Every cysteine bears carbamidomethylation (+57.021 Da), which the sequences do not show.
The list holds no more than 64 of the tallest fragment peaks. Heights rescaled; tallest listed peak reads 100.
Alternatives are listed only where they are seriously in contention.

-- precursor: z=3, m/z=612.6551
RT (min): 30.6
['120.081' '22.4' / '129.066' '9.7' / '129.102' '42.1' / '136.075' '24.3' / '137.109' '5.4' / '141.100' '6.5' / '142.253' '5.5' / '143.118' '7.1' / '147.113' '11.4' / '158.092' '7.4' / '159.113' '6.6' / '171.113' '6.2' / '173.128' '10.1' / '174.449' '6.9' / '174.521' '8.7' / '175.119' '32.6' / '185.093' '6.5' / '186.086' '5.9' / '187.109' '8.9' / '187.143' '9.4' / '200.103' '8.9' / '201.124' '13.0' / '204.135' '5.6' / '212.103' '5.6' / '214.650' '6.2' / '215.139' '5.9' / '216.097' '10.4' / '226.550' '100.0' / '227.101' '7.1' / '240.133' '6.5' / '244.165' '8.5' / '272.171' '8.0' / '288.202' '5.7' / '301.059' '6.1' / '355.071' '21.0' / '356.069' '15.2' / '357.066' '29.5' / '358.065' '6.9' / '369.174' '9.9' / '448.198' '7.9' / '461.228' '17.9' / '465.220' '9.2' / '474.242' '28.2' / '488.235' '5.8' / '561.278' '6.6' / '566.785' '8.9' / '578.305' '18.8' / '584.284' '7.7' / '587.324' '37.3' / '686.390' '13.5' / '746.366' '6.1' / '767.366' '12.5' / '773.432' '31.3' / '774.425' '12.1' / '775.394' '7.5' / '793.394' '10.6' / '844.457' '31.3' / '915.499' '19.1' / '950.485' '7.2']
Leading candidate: QHQALSQQAASVIGNQR (prob. 99%)
Modified residues: none | Calculated monoisotopic mass: 1834.9398 Da | Explained intensity: 36% | Cleavages seen: 10 of 16 | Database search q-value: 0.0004 | Measured neutral mass: 1834.943 Da
Peak assignments:
['120.081' '22.4' <n/a> / '129.066' '9.7' <n/a> / '129.102' '42.1' <n/a> / '136.075' '24.3' <n/a> / '137.109' '5.4' <n/a> / '141.100' '6.5' <n/a> / '142.253' '5.5' <n/a> / '143.118' '7.1' <n/a> / '147.113' '11.4' <n/a> / '158.092' '7.4' <y1-NH3+> / '159.113' '6.6' <n/a> / '171.113' '6.2' <n/a> / '173.128' '10.1' <n/a> / '174.449' '6.9' <n/a> / '174.521' '8.7' <n/a> / '175.119' '32.6' <y1+> / '185.093' '6.5' <n/a> / '186.086' '5.9' <n/a> / '187.109' '8.9' <n/a> / '187.143' '9.4' <n/a> / '200.103' '8.9' <n/a> / '201.124' '13.0' <n/a> / '204.135' '5.6' <n/a> / '212.103' '5.6' <n/a> / '214.650' '6.2' <n/a> / '215.139' '5.9' <n/a> / '216.097' '10.4' <n/a> / '226.550' '100.0' <n/a> / '227.101' '7.1' <n/a> / '240.133' '6.5' <n/a> / '244.165' '8.5' <n/a> / '272.171' '8.0' <n/a> / '288.202' '5.7' <n/a> / '301.059' '6.1' <n/a> / '355.071' '21.0' <n/a> / '356.069' '15.2' <n/a> / '357.066' '29.5' <n/a> / '358.065' '6.9' <n/a> / '369.174' '9.9' <n/a> / '448.198' '7.9' <b4-NH3+> / '461.228' '17.9' <b8++> / '465.220' '9.2' <b4+> / '474.242' '28.2' <y4+> / '488.235' '5.8' <b9-NH3++> / '561.278' '6.6' <b5-NH3+> / '566.785' '8.9' <b11-H2O++> / '578.305' '18.8' <b5+> / '584.284' '7.7' <n/a> / '587.324' '37.3' <y5+> / '686.390' '13.5' <y6+> / '746.366' '6.1' <n/a> / '767.366' '12.5' <n/a> / '773.432' '31.3' <y7+> / '774.425' '12.1' <n/a> / '775.394' '7.5' <b7-H2O+> / '793.394' '10.6' <b7+> / '844.457' '31.3' <y8+> / '915.499' '19.1' <y9+> / '950.485' '7.2' <n/a>]

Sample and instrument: The sample: material: tomb wall material. Digestion: trypsin. For these measurements the instrument was Orbitrap Exploris 480.